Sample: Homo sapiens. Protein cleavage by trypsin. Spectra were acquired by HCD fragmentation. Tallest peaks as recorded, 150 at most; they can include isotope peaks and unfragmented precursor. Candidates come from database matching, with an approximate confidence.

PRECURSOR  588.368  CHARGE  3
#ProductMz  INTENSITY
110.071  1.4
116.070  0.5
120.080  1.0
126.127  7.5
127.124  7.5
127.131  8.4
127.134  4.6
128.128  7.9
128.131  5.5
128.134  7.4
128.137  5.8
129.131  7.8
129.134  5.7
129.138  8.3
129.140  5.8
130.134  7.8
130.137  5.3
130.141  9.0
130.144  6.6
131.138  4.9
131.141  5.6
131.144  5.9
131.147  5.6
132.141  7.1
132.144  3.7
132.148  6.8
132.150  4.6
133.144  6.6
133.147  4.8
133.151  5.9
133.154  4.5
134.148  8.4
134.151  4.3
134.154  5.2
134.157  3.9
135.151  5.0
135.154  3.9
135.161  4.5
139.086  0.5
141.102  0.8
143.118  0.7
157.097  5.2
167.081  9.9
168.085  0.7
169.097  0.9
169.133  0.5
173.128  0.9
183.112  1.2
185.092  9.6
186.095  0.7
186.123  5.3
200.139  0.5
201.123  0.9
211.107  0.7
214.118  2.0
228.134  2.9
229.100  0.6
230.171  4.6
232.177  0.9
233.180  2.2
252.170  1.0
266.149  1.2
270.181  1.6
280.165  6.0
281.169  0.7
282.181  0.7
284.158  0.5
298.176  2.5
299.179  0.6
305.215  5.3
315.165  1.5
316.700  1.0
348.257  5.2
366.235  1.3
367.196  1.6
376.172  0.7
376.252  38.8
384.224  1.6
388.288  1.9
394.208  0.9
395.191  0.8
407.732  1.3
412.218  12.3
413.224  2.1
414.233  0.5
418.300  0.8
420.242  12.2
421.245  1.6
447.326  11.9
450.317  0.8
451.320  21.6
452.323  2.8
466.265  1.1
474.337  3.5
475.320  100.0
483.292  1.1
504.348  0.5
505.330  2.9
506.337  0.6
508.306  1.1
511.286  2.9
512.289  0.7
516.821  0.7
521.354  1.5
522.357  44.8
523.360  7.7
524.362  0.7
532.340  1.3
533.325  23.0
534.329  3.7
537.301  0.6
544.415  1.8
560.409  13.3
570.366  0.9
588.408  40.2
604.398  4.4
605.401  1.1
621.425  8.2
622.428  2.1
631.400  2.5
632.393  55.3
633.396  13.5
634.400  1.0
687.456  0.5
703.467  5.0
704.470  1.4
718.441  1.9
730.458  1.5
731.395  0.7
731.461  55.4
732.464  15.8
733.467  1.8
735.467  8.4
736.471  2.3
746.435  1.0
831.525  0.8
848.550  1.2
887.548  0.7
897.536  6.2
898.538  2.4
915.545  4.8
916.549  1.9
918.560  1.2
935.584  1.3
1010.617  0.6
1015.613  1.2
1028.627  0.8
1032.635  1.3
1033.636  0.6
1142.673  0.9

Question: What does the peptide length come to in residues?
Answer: It has 11 residues.

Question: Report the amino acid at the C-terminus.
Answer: Lysine, symbol K.

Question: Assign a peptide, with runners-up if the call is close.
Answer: {"[+304.2071]-DIVVPSLNVAK[+304.2071]": 0.99}

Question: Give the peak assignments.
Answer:
126.127 reporter
127.124 reporter
127.131 reporter
127.134 reporter
128.128 reporter
128.131 reporter
128.134 reporter
128.137 reporter
129.131 reporter
129.134 reporter
129.138 reporter
129.140 reporter
130.134 reporter
130.137 reporter
130.141 reporter
130.144 reporter
131.138 reporter
131.141 reporter
131.144 reporter
131.147 reporter
132.141 reporter
132.144 reporter
132.148 reporter
132.150 reporter
133.144 reporter
133.147 reporter
133.151 reporter
133.154 reporter
134.148 reporter
134.151 reporter
134.154 reporter
134.157 reporter
135.151 reporter
135.154 reporter
135.161 reporter
157.097 internal PS-CO
167.081 internal PS-H2O
168.085 internal PS-H2O 13C
173.128 internal SL-CO
183.112 internal SL-H2O
185.092 internal PS
186.095 internal PS 13C
186.123 internal NV-CO
200.139 internal LN-CO
201.123 internal SL
214.118 internal NV
228.134 internal LN
266.149 internal VPS-H2O
280.165 internal PSL-H2O
281.169 internal PSL-H2O 13C
284.158 internal VPS
298.176 internal PSL
299.179 internal PSL 13C
305.215 intact tag
315.165 internal SLN
412.218 internal PSLN
413.224 internal PSLN 13C
414.233 internal SLNV
420.242 b_1
421.245 b_1 13C
451.320 y_1
452.323 y_1 13C
504.348 y_2-H2O
505.330 a_2
506.337 a_2 13C
508.306 y_7-NH3^2
511.286 internal PSLNV
512.289 internal PSLNV 13C
516.821 y_7^2
522.357 y_2
523.360 y_2 13C
524.362 y_2 13C2
533.325 b_2
534.329 b_2 13C
604.398 a_3
605.401 a_3 13C
621.425 y_3
622.428 y_3 13C
632.393 b_3
633.396 b_3 13C
634.400 b_3 13C2
703.467 a_4
704.470 a_4 13C
718.441 y_4-NH3
731.461 b_4
732.464 b_4 13C
733.467 b_4 13C2
735.467 y_4
736.471 y_4 13C
831.525 y_5-NH3
848.550 y_5
887.548 a_6
897.536 b_6-H2O
898.538 b_6-H2O 13C
915.545 b_6
916.549 b_6 13C
918.560 y_6-NH3
935.584 y_6
1010.617 b_7-H2O
1015.613 y_7-NH3
1028.627 b_7
1032.635 y_7
1033.636 y_7 13C
1142.673 b_8

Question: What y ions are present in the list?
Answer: y1, y2, y3, y4, y5, y6 and y7.